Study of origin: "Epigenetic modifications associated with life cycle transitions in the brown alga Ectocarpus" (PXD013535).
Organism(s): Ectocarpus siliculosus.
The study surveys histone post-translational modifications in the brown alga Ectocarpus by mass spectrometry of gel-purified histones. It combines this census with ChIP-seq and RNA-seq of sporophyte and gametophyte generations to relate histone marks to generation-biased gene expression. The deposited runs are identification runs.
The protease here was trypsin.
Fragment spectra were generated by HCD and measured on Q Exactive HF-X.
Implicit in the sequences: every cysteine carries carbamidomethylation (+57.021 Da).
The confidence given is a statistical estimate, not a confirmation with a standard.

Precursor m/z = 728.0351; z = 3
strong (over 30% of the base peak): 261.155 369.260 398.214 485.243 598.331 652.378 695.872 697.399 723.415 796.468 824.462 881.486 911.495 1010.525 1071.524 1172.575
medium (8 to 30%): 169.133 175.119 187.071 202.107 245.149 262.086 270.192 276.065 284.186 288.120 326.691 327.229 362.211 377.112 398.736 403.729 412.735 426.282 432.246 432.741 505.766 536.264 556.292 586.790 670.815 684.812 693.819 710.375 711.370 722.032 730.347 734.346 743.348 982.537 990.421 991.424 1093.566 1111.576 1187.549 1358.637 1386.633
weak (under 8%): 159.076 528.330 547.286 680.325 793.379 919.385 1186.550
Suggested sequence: RIVGPEATGETCDVVISHGGK 99%
Elemental formula: C91H152N28O32S | Calculated mass: 2181.0848 Da | Mass error: -0.6 ppm | Share of listed intensity explained: 84% | Cleavages seen: 16 of 20 | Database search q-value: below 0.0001 | Protein match: ferredoxin--NADP(+) reductase (Esi_0112_0005, D8LCX8) | Taxon: Ectocarpus siliculosus | Measured neutral mass: 2181.083 Da | Residues the ladder does not order: R1-I2, P5-E6, G19-K21
Fragment assignments:
697.40 → y7
598.33 → y6
485.24 → y5
1010.53 → b10
723.42 → b7
652.38 → b6
911.50 → y9
824.46 → b8
1071.52 → y10
796.47 → y8
881.49 → b9
1172.58 → y11
369.26 → b3
398.21 → y4
261.16 → y3
1386.63 → b13
1111.58 → b11
586.79 → y11++
426.28 → b4
377.11 → int. TCD
722.03 → p-H2O+++
403.73 → b8-H2O++
693.82 → b13++
536.26 → y10++
556.29 → b11++
1358.64 → y13
270.19 → b2
276.07 → int. CD
187.07 → int. GE
288.12 → int. TGE
743.35 → b14++
362.21 → b7++
412.74 → b8++
684.81 → b13-H2O++
982.54 → a10
326.69 → b6++
734.35 → b14-H2O++
1093.57 → b11-H2O
505.77 → b10++
262.09 → int. TC
730.35 → y14++
398.74 → y8++
670.82 → y13-H2O++
159.08 → int. TG
547.29 → b11-H2O++